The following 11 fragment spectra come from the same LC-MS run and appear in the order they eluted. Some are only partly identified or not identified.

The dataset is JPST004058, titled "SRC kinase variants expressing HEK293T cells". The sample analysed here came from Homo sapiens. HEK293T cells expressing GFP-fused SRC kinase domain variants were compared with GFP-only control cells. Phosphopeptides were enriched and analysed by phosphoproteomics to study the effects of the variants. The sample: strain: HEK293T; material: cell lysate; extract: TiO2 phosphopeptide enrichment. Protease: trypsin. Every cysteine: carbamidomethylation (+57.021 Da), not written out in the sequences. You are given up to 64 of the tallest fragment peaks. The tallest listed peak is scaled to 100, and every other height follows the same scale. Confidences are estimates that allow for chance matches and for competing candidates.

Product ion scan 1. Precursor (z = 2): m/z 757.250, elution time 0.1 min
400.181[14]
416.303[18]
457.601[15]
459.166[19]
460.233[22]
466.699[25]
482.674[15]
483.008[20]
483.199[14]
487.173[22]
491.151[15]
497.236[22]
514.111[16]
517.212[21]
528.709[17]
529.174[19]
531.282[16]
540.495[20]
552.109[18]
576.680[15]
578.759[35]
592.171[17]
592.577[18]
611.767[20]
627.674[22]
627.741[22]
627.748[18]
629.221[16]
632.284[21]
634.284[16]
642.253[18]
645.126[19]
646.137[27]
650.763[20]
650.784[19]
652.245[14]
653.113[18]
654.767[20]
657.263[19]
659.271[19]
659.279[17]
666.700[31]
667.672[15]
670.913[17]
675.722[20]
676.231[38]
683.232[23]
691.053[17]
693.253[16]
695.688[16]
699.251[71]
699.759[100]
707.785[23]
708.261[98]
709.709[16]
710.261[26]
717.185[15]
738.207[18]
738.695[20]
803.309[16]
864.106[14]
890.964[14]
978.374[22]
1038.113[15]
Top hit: KSDGACDS(ph)PS(ph)SDK
Confidence: 20%
Other possibilities: KSDGACDS(ph)PSS(ph)DK (prob. 15%); KS(ph)DGACDSPS(ph)SDK (prob. 10%); KS(ph)DGACDSPSS(ph)DK (prob. 5%); another sequence or form (prob. 50%)
What each peak is, assuming the first: 491.151 = b9-NH3++; 592.171 = y10++; 708.261 = parent-H3PO4++; 803.309 = b8-H3PO4+

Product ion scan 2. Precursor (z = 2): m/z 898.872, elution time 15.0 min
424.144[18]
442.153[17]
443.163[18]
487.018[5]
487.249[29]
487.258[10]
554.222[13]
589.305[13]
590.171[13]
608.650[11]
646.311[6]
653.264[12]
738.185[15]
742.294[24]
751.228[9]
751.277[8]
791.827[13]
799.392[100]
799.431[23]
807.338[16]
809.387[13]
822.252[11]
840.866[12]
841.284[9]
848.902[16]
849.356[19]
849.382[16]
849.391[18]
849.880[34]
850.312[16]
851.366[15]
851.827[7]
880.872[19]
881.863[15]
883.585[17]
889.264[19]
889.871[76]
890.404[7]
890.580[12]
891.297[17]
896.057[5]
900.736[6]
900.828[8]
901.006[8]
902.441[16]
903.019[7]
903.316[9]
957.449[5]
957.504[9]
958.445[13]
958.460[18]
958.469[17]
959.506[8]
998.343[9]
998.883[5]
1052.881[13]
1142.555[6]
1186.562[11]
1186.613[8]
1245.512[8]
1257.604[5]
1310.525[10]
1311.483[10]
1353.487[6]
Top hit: AEGDS(ph)AGTAGTPGGTPAGDK
Confidence: 90%
Calculated monoisotopic mass: 1795.7262 Da; Share of listed intensity explained: 25%; Bond coverage: 4 of 19; From protein: SWI/SNF-related matrix-associated actin-dependent regulator of chromatin subfamily D member 2 (SMARCD2, Q92925); Taxon: Homo sapiens; Order not fixed by the main ion series: A1-S5, G7-T11, P12-T15, P16-K20
What each peak is: 442.153 = b5-H3PO4+; 487.249 = y5+; 742.294 = b9-H3PO4+; 751.228 = b8-H2O+; 799.392 = y9+; 849.880 = parent-H3PO4++; 998.343 = b11+; 1186.562 = y14+; 1257.604 = y15+

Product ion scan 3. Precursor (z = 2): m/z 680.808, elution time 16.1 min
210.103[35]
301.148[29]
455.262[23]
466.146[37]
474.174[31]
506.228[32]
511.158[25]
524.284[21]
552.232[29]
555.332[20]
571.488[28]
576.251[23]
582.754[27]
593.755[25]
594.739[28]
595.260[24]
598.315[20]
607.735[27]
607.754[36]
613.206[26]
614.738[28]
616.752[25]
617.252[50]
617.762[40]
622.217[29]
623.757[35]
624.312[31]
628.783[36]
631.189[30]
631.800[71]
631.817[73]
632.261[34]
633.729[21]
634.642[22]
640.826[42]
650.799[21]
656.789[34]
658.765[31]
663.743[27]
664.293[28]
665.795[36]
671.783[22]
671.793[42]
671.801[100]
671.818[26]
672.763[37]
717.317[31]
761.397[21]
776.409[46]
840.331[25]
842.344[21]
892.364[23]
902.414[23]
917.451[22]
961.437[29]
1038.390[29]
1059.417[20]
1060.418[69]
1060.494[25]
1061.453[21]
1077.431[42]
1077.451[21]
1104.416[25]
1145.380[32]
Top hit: GREYGY(ph)ASLHK
Confidence: 85%
Other possibilities: another sequence or form (prob. 15%)
Calculated monoisotopic mass: 1359.5973 Da; Share of listed intensity explained: 21%; Bond coverage: 4 of 10; From protein: Chromodomain-helicase-DNA-binding protein 1 (CHD1, O14646); Taxon: Homo sapiens; Order not fixed by the main ion series: G1-Y4, G5-Y6, A7-L9
What each peak is: 474.174 = b8-NH3++; 506.228 = b4+; 555.332 = y5+; 607.754 = b10++; 631.817 = parent-H3PO4++; 671.801 = parent-H2O++; 1059.417 = b9-H2O+; 1060.418 = b9-NH3+; 1077.431 = b9+

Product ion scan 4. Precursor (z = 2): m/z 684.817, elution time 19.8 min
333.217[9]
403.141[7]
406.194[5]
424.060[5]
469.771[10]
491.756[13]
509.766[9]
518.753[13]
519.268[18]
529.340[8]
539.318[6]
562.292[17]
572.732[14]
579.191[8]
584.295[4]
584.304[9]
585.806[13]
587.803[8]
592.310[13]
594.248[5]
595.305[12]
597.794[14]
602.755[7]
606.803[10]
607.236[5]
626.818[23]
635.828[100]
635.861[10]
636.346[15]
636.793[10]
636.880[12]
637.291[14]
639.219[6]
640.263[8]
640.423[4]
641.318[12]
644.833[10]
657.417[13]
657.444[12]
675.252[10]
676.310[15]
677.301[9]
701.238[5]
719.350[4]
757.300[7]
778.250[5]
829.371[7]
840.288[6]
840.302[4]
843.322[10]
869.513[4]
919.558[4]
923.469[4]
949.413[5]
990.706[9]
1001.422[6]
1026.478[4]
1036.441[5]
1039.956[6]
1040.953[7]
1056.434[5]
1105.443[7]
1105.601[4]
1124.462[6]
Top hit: SNMS(ph)PDKPVSVK
Confidence: 95%
Calculated monoisotopic mass: 1367.6156 Da; Share of listed intensity explained: 32%; Bond coverage: 5 of 11; Order not fixed by the main ion series: S1-M3, P5-D6, P8-V9, S10-K12
What each peak is: 333.217 = y3+; 469.771 = y9-H3PO4++; 518.753 = y9++; 529.340 = y5+; 592.310 = y11-H3PO4++; 602.755 = b11-H2O++; 635.828 = parent-H3PO4++; 657.417 = y6+; 676.310 = parent-NH3++; 840.302 = b7+; 869.513 = y8+; 1036.441 = b9+; 1105.443 = b10-H2O+

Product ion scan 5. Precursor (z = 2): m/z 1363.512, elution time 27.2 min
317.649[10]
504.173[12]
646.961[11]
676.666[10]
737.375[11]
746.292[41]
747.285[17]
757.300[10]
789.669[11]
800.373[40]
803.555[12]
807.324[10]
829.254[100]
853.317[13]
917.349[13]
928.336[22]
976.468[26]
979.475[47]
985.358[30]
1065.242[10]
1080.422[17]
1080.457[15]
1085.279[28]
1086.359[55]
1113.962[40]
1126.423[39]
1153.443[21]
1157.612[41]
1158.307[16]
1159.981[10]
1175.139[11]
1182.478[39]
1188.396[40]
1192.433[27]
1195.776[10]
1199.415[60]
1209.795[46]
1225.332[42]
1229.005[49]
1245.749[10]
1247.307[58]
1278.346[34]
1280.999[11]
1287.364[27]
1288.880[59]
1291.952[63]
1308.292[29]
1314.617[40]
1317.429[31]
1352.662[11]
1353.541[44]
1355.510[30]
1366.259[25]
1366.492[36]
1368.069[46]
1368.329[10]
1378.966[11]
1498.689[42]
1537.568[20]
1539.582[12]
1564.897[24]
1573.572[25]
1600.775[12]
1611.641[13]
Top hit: GSYGGGDGGYNGFGGDGGNYGGGPGY(ph)SSR
Confidence: 45%
Other possibilities: GSYGGGDGGYNGFGGDGGNYGGGPGYSS(ph)R (prob. 5%); GSYGGGDGGYNGFGGDGGNYGGGPGYS(ph)SR (prob. 5%); another sequence or form (prob. 45%)
What each peak is, assuming the first: 746.292 = y6+; 853.317 = b10-H2O+; 917.349 = y9+; 985.358 = b11+; 1080.422 = y10+; 1537.568 = y16+

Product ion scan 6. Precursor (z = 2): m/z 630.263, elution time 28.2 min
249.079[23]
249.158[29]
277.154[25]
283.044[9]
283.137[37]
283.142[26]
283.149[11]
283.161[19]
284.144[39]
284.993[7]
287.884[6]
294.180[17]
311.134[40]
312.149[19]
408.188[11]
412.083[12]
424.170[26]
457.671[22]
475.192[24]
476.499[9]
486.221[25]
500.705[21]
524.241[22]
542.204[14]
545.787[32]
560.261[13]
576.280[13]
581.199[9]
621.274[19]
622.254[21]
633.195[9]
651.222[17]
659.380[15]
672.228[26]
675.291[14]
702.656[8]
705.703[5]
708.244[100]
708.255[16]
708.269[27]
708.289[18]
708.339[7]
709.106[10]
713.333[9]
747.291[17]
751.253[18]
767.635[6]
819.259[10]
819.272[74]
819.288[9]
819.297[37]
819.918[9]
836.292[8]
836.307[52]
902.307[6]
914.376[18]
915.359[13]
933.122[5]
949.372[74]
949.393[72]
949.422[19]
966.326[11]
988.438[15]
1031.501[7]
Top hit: FYLQGY(ph)CTK
Confidence: 99%
Calculated monoisotopic mass: 1258.5094 Da; Share of listed intensity explained: 32%; Bond coverage: 5 of 8; From protein: Zinc finger CCCH domain-containing protein 6 (ZC3H6, P61129); Taxon: Homo sapiens; Order not fixed by the main ion series: F1-Y2, C7-K9
What each peak is: 283.142 = a2+; 311.134 = b2+; 408.188 = y3+; 475.192 = y7++; 542.204 = internal-LQGY(ph); 651.222 = y4+; 708.244 = y5+; 819.272 = y6-NH3+; 836.307 = y6+; 949.393 = y7+

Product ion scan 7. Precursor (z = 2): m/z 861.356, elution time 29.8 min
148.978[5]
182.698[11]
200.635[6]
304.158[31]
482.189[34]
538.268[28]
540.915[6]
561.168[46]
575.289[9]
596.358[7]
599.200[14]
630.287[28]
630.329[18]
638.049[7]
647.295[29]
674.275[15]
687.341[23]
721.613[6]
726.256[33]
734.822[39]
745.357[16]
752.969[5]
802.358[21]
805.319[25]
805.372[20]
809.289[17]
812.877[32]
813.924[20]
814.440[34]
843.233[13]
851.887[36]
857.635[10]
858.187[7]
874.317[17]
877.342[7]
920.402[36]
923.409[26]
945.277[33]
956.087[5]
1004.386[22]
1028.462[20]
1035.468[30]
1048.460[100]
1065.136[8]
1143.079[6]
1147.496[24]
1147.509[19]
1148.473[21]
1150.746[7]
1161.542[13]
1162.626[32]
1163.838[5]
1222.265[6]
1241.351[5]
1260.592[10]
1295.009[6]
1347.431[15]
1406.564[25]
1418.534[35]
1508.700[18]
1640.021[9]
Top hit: M(ox)VAY(ph)LQDSALDDER
Confidence: 99%
Calculated monoisotopic mass: 1720.7015 Da; Share of listed intensity explained: 29%; Bond coverage: 7 of 13; From protein: GRB10-interacting GYF protein 2 (GIGYF2, Q6Y7W6); Taxon: Homo sapiens; Order not fixed by the main ion series: M1-Y4, L10-D12, E13-R14
What each peak is: 304.158 = y2+; 561.168 = b4+; 647.295 = y5+; 674.275 = b5+; 805.372 = y7+; 920.402 = y8+; 1004.386 = b8+; 1048.460 = y9+; 1161.542 = y10+; 1418.534 = b12+

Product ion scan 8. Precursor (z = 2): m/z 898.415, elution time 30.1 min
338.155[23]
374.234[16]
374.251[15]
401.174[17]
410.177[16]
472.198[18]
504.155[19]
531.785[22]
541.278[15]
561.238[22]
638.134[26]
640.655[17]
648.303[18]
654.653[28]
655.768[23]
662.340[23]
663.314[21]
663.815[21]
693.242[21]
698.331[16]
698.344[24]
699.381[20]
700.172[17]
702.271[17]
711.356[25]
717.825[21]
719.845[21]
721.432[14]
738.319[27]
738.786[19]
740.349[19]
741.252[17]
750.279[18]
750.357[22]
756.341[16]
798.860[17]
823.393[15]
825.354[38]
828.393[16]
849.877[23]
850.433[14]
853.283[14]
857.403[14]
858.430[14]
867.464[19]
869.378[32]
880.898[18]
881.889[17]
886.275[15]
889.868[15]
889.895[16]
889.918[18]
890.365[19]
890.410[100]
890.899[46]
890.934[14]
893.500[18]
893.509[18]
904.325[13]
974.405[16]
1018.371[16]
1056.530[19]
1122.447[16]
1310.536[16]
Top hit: AQSNPY(ph)YNGPHLNLK
Confidence: 70%
Other possibilities: AQSNPYY(ph)NGPHLNLK (prob. 20%)
From protein: LIM domain only protein 7 (LMO7, Q8WWI1); Taxon: Homo sapiens
What each peak is, assuming the first: 374.234 = y3+; 401.174 = b4+; 698.331 = y11++; 721.432 = y6+; 741.252 = b6+; 798.860 = y13++; 825.354 = b14++; 889.895 = parent-NH3++; 904.325 = b7+; 1018.371 = b8+

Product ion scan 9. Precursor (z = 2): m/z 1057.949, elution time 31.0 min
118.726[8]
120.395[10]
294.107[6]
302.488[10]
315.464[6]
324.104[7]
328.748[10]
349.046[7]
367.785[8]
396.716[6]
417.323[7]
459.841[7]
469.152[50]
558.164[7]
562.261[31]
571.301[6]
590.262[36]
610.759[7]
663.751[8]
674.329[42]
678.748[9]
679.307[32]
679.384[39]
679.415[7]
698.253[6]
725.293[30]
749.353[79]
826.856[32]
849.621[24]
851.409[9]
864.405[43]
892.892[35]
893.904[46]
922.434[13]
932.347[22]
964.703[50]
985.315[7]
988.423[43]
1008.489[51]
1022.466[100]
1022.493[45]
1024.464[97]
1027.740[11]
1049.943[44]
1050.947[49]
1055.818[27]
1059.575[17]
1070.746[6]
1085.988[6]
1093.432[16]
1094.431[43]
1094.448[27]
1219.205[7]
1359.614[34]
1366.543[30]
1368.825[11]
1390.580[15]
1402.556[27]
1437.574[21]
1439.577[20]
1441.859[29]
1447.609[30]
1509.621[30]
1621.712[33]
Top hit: GSEGYLAATY(ph)PTVGQTS(ph)PR
Confidence: 70%
Other possibilities: GSEGYLAATY(ph)PTVGQT(ph)SPR (prob. 15%); another sequence or form (prob. 15%)
From protein: Neurofibromin (NF1, P21359); Taxon: Homo sapiens
What each peak is, assuming the first: 725.293 = y6+; 749.353 = b8+; 892.892 = y15++; 1022.466 = y9+; 1093.432 = b10+; 1366.543 = y11+; 1390.580 = b13+; 1437.574 = y12+; 1447.609 = b14+; 1621.712 = y14+

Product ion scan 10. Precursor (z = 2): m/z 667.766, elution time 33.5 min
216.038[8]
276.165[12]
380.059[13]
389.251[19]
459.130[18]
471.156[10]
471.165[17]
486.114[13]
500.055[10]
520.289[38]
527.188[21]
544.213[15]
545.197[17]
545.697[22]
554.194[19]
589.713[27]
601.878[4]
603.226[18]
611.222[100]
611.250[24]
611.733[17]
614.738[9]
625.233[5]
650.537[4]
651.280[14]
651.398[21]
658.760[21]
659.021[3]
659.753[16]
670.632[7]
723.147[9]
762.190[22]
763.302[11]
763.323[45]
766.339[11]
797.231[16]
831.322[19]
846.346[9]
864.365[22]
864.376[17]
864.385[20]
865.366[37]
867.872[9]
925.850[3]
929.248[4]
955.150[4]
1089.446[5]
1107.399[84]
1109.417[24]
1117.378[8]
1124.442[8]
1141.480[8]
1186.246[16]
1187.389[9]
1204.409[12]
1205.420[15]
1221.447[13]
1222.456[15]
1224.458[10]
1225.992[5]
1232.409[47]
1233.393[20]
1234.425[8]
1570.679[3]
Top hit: INY(ph)TY(ph)MLTR
Confidence: 99%
Calculated monoisotopic mass: 1333.5179 Da; Share of listed intensity explained: 47%; Bond coverage: 7 of 8; From protein: NF-kappa-B-repressing factor (NKRF, O15226); Taxon: Homo sapiens; Order not fixed by the main ion series: T8-R9
What each peak is: 276.165 = y2+; 389.251 = y3+; 459.130 = internal-NY(ph)T; 471.165 = b3+; 520.289 = y4+; 545.197 = y7-H2O++; 545.697 = y7-NH3++; 554.194 = y7++; 611.222 = y8++; 658.760 = parent-H2O++; 763.323 = y5+; 797.231 = b5-H2O+; 846.346 = y6-H2O+; 864.365 = y6+; 929.248 = b6-NH3+; 1107.399 = y7+; 1204.409 = y8-NH3+; 1205.420 = y8-NH3+ 13C; 1221.447 = y8+; 1222.456 = y8+ 13C

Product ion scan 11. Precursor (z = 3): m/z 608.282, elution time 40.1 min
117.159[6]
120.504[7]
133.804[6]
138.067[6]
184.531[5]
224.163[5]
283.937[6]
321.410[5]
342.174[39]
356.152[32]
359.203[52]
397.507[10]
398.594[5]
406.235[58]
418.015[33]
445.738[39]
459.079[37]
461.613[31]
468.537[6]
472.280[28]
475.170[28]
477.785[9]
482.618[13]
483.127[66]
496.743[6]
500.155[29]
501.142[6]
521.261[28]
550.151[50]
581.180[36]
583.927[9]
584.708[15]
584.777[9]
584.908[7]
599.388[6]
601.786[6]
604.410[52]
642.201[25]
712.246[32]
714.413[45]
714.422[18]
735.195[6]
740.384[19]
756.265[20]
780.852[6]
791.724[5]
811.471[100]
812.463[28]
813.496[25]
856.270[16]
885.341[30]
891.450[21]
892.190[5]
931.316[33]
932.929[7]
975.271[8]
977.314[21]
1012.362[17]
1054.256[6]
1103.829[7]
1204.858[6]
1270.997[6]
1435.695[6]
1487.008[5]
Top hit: QQY(ph)PDWNPEILPSR
Confidence: 90%
Calculated monoisotopic mass: 1821.8087 Da; Share of listed intensity explained: 37%; Bond coverage: 6 of 13; From protein: Zinc finger protein 638 (ZNF638, Q14966); Taxon: Homo sapiens; Order not fixed by the main ion series: Q1-Y3, P4-D5, W6-N7, E9-I10, P12-R14
What each peak is: 342.174 = y3-NH3+; 359.203 = y3+; 406.235 = y7++; 472.280 = y4+; 483.127 = b3-NH3+; 500.155 = b3+; 642.201 = internal-Y(ph)PDW; 712.246 = b5+; 714.413 = y6+; 811.471 = y7+; 1012.362 = b7+